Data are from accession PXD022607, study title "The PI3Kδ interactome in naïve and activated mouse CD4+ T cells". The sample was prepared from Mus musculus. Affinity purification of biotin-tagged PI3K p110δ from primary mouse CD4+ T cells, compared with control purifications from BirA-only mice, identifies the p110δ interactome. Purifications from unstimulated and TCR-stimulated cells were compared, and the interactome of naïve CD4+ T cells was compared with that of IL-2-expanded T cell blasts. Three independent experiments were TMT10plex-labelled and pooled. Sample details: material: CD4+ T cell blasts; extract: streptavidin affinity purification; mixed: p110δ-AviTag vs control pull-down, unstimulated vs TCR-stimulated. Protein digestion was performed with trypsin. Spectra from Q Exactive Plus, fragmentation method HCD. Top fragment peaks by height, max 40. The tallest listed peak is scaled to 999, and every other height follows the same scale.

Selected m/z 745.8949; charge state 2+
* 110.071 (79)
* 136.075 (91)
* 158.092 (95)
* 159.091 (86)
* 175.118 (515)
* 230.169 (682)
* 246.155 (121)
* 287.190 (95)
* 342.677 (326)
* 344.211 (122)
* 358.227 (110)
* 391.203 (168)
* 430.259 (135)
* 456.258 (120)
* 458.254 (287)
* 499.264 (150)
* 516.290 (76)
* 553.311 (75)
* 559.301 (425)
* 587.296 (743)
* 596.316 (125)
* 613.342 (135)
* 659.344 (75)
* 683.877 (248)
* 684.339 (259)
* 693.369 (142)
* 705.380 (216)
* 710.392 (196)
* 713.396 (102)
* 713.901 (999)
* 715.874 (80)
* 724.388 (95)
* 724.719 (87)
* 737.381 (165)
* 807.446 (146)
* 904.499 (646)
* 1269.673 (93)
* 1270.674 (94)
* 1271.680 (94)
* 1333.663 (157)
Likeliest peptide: [+229.1629]-GGNEPPPPPPFR, very strong, 99%
Modified residues: a TMT 6/10/11-plex tag on the N-terminus; Molecular formula: C66[13C]4H104N17[15N]O18; Calculated monoisotopic mass: 1489.7881 Da; Explained intensity: 56%; Cleavages seen: 9 of 11; Precursor neutral mass: 1489.775 Da; Order taken from the database: P9-F11
Peak labels: y1 at 175.118, y4 at 516.290, y5 at 613.342, y6 at 710.392, y7 at 807.446, y8 at 904.499, b1 at 287.190, b2 at 344.211, b3 at 458.254, b4 at 587.296, y1-17 at 158.092, y4-17 at 499.264, y5-17 at 596.316, y6-17 at 693.369, a3 at 430.259, a4 at 559.301, parent-17^2 at 737.381, cleaved tag at 230.169